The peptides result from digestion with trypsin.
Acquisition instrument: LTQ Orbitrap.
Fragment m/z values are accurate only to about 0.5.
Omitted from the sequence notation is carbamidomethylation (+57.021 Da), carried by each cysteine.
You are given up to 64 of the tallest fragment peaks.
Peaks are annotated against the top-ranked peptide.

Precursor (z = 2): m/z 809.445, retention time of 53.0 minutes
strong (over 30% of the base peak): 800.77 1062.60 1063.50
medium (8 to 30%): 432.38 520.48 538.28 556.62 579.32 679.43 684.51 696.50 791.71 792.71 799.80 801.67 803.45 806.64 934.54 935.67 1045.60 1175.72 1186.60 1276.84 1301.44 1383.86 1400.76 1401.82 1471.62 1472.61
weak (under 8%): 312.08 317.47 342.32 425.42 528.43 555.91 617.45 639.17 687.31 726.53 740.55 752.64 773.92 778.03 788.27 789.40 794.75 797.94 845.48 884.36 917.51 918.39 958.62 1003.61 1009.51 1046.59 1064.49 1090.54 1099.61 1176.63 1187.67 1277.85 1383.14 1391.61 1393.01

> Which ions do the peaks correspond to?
{"y3 +VAK": 317.47, "y4 +D": 432.38, "y5 +F": 579.32, "y7 +NL": 806.64, "y8 +Q": 934.54, "y9 +Q": 1062.60, "y10 +I": 1175.72, "y11 +T": 1276.84, "y11^2": 639.17, "y12 +D": 1391.61, "y12^2": 696.50, "b3 +LLD": 342.32, "b5 +TI": 556.62, "b6 +Q": 684.51, "b10": 1186.60, "b12 +DV": 1400.76, "b13 +A": 1471.62, "y8-NH3": 917.51, "y9-NH3": 1045.60, "b4-H2O": 425.42, "b5-H2O": 538.28, "b12-NH3": 1383.86, "a5": 528.43, "precursor-H2O^2": 800.77, "y8 13C": 935.67, "y9-NH3 13C": 1046.59, "y9 13C": 1063.50, "y10 13C": 1176.63, "b10 13C": 1187.67, "y11 13C": 1277.85, "b12 13C": 1401.82, "b13 13C": 1472.61}

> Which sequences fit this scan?
LLDTIQQNLFDVAK
ID confidence: secure